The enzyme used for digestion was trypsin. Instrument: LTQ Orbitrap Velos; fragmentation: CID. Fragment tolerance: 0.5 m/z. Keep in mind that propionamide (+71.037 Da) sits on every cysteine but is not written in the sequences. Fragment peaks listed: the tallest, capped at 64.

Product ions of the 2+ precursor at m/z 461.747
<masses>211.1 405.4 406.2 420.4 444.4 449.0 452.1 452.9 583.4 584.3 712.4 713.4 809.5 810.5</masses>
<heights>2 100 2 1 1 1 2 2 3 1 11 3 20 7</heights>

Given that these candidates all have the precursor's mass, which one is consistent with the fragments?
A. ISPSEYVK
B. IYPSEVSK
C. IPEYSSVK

The peptide is IPEYSSVK (C). Matches among the b and y ions: 2 for A, 2 for B and 6 for C.

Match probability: 0.99
Peak assignments: 405.4 y7^2, 452.9 precursor-18^2, 583.4 y5, 584.3 y5+i, 712.4 y6, 713.4 y6+i, 809.5 y7, 810.5 y7+i